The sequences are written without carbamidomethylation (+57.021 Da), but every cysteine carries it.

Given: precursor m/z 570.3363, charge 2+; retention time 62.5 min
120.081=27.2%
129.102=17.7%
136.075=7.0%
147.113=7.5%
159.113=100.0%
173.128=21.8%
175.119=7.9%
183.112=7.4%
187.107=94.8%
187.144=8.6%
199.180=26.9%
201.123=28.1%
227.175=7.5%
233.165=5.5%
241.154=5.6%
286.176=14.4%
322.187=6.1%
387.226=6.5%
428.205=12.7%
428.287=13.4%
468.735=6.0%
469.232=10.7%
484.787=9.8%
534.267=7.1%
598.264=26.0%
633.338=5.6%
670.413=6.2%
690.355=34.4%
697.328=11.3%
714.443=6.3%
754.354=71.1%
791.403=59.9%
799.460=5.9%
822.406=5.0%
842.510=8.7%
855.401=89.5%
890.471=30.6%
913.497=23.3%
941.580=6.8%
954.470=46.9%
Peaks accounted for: y1-18 (129.102), y1 (147.113), a2 (199.180), y2-17 (201.123), b2 (227.175), y4 (428.287), y6 (670.413), y7 (799.460), y8 (913.497)
Candidate peptides:
1) IINEIEPLAK (probable)
Monoisotopic mass: 1138.6598 Da; Share of listed intensity explained: 15%; Bonds covered: 5 of 9; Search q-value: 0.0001; Precursor neutral mass: 1138.658 Da; Order not fixed by the main ion series: I5-E6, P7-A9
Apparently also in the isolation window: SVVTGVEM(ox)FR [z=2] - y1 (175.119), b2 (187.107), b3 (286.176), y2 (322.187), b4 (387.226), y4 (598.264), y6 (754.354), y7 (855.401), y8 (954.470)

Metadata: Protein digestion was performed with trypsin. Which instrument and fragmentation? Orbitrap Exploris 480 and HCD.